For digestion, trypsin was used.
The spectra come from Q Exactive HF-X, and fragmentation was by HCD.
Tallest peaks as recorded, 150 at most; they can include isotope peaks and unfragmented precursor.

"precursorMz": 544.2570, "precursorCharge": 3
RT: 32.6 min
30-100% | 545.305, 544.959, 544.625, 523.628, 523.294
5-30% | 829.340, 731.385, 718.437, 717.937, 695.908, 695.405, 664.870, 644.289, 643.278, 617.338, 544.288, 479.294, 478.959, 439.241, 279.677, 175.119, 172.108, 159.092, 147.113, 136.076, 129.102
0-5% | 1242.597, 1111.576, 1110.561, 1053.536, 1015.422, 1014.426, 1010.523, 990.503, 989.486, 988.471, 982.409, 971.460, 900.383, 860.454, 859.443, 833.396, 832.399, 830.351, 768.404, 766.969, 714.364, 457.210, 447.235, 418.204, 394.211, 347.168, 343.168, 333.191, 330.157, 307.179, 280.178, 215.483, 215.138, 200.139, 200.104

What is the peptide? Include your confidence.
  RADNGEEGANLGGGWK (firm)

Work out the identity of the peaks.
147.113 y1, 333.191 y2, 447.235 y4, 617.338 y6, 731.385 y7, 859.443 y9, 988.471 y10, 343.168 b3, 457.210 b4, 643.278 b6, 829.340 b8, 900.383 b9, 1014.426 b10, 129.102 y1-18, 714.364 y7-17, 971.460 y10-17, 159.092 immonium W, 860.454 y9+i, 1015.422 b10+i

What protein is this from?
F-box/LRR-repeat protein 19 (Fbxl19, Q6PB97), residues 146 to 161.

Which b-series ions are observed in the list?
b3, b4, b6, b8, b9 and b10.